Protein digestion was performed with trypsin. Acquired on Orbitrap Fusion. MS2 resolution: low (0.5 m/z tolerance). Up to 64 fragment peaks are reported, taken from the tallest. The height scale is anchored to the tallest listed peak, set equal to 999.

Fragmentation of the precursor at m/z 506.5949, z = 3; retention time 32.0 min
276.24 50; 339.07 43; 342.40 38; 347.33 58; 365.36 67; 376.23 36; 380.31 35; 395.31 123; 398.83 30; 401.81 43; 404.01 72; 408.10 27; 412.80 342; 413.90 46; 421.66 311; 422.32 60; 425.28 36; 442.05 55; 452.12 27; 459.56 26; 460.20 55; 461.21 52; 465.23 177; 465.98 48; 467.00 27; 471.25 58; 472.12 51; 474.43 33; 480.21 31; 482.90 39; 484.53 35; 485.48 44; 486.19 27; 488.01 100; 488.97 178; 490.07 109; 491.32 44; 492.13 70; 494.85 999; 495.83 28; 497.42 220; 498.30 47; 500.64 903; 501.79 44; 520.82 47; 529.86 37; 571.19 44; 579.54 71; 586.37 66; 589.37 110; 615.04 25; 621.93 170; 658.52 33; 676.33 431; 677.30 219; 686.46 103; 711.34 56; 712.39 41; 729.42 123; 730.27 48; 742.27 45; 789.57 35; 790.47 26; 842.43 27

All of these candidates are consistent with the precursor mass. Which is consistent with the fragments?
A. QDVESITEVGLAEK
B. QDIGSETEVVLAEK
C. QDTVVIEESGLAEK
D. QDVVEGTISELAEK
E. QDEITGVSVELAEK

QDVVEGTISELAEK, candidate D. How many b and y ions match? 5 for A, 5 for B, 4 for C, 13 for D and 6 for E.

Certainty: 0.99
Marked peaks: y(2) 276.24, y(3) 347.33, y(5) 589.37, y(6) 676.33, y(7) 789.57, y(7)++ 395.31, b(7) 729.42, b(8) 842.43, b(8)++ 421.66, b(12)++ 621.93, b(8)-H2O++ 412.80, b(9)++ or y(9)-H2O++ 465.23, b(13)++ or y(13)-H2O++ 686.46, precursor-H2O+++ 500.64, y(6) isotope 677.30, b(7) isotope 730.27